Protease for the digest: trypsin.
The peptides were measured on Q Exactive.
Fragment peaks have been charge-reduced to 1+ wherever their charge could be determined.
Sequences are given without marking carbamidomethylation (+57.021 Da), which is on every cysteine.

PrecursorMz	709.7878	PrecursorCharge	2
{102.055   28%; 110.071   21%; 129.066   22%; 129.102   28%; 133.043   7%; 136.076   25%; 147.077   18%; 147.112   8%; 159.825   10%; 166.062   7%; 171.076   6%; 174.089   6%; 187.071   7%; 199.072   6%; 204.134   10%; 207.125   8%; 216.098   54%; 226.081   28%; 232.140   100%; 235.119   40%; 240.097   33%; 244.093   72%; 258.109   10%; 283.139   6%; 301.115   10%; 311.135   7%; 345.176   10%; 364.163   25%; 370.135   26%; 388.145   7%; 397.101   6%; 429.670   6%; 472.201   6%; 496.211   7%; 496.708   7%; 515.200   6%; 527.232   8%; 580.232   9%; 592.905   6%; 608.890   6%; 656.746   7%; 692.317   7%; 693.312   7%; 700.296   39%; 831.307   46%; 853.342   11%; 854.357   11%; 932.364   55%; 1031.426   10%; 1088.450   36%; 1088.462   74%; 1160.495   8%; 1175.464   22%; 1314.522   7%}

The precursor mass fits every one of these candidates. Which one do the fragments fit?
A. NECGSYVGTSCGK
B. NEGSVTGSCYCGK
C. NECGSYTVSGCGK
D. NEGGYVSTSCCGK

B, which is NEGSVTGSCYCGK. The b and y ions that match come to 5 for A, 11 for B, 5 for C and 6 for D.

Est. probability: 99%
Peak annotations: b2 = 244.09, y8 = 932.36, a2 = 216.10, y7 = 831.31, y1-18 = 129.10, imm(E) = 102.06, b2-18 = 226.08, b4-18 = 370.14, y3 = 364.16, imm(Y) = 136.08, y11 = 1175.46, b3 = 301.12, y2 = 204.13, y9 = 1031.43, int(GSVT) = 345.18, y4 = 527.23, y1 = 147.11, imm(C(cam)) = 133.04, b4 = 388.15